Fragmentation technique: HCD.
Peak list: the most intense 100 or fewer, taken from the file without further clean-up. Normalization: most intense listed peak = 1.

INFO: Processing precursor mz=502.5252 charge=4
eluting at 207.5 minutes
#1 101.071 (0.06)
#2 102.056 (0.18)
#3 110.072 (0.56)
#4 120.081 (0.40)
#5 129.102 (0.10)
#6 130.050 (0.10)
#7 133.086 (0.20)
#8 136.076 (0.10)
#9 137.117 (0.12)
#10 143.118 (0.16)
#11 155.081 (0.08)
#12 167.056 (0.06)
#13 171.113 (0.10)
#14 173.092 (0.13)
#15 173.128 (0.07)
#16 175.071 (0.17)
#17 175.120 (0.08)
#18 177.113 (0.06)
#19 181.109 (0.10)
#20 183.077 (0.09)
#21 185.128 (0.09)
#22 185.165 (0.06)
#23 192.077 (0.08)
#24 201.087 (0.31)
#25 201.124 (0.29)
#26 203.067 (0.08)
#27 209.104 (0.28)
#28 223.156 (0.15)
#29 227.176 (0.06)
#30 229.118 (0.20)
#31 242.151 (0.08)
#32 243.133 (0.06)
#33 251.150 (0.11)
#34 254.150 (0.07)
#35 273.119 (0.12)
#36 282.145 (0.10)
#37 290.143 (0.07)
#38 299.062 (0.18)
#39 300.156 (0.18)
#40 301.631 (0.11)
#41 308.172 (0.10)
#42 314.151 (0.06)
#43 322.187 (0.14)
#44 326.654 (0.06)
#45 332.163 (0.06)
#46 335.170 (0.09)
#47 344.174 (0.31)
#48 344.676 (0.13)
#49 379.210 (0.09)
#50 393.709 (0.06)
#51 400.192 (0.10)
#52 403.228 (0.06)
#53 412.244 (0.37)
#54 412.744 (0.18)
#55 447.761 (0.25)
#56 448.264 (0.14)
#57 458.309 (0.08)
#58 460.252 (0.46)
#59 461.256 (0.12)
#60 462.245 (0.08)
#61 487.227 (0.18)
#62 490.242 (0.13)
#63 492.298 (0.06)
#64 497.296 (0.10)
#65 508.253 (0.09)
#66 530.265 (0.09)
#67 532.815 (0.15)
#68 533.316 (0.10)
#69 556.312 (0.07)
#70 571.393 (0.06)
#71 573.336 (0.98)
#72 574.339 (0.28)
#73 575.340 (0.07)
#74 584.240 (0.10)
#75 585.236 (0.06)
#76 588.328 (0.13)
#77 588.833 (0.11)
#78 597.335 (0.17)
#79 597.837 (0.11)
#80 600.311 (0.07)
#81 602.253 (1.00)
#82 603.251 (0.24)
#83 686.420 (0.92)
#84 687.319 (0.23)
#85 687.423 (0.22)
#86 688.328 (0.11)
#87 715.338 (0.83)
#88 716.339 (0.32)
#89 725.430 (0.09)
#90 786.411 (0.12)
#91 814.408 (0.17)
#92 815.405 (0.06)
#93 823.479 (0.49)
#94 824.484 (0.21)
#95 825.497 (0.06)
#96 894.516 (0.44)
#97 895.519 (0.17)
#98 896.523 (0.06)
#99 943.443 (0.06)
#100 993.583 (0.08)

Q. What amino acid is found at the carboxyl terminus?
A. Aspartate, i.e. D.

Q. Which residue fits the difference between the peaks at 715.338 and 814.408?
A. The difference is 99.070, which corresponds to valine (V), residue mass 99.068.

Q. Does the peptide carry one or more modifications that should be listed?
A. Modifications to report: none.

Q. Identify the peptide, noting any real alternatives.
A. DSQRDLVEAVAHILGIRD, probability 0.99

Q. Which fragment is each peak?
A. Imm-Q 101.07 | Imm-E 102.06 | Imm-H 110.07 | AV-CO internal 143.12 | AV internal 171.11 | EA-CO internal 173.09 | a2 175.07 | AH-CO internal 181.11 | EA-H2O internal 183.08 | EA internal 201.09 | DL-CO internal 201.12 | b2 203.07 | AH internal 209.10 | HI-CO internal 223.16 | IL internal 227.18 | DL internal 229.12 | AVA internal 242.15 | HI internal 251.15 | y2-NH3 273.12 | VEA-H2O internal 282.15 | y2 290.14 | VEA internal 300.16 | b5 2+ 301.63 | VAH internal 308.17 | AHI internal 322.19 | AVAH internal 379.21 | QRD internal 400.19 | y3 403.23 | y7 2+ 412.24 | y7 2+ M+1 412.74 | y8 2+ 447.76 | y8 2+ M+1 448.26 | y4 460.25 | y4 M+1 461.26 | b4 487.23 | y9 2+ 497.30 | y10 2+ 532.82 | y10 2+ M+1 533.32 | y5-NH3 556.31 | y5 573.34 | y5 M+1 574.34 | y5 M+2 575.34 | b5-H2O 584.24 | y11-H2O 2+ 588.33 | y11-H2O 2+ M+1 588.83 | y11 2+ 597.34 | y11 2+ M+1 597.84 | b5 602.25 | b5 M+1 603.25 | y6 686.42 | y6 M+1 687.42 | b6 715.34 | b6 M+1 716.34 | a7 786.41 | b7 814.41 | b7 M+1 815.41 | y7 823.48 | y7 M+1 824.48 | y8 894.52 | y8 M+1 895.52 | y8 M+2 896.52 | b8 943.44 | y9 993.58

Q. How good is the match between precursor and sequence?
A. Theory gives m/z 502.5209; the error is then +8.6 ppm.